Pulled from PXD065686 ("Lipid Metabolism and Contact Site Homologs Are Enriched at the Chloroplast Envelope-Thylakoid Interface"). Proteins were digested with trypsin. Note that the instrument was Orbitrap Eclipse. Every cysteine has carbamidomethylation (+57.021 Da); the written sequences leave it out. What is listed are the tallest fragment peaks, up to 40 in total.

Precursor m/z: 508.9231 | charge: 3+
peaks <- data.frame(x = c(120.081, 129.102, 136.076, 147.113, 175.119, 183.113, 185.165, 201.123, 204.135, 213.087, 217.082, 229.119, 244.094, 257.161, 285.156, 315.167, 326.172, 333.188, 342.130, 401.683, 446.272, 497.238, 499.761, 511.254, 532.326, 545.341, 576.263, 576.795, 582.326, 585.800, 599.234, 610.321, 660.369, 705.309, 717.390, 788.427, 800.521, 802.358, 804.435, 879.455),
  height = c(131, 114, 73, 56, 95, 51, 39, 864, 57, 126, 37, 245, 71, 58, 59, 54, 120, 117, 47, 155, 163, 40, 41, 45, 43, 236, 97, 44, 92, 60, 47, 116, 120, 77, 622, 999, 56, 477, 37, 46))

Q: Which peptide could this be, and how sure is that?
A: AGGVPDIIPEDQEGK 0.99

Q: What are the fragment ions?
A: y(1) (147.113) | y(2) (204.135) | y(5) (576.263) | y(6) (705.309) | y(7) (802.358) | y(7)²⁺ (401.683) | b(4) (285.156) | b(6) (497.238) | b(7) (610.321) | y(1)-H2O (129.102) | y(3)-H2O (315.167) | a(4) (257.161) | a(7) (582.326)

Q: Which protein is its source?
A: Sulfoquinovosyl transferase sqd2 (KIW84_076735, A0A9D4VZ11, Pisum sativum), residues 420 to 434.

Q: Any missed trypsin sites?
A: It has none.

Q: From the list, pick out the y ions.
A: y1, y2, y5, y6 and y7.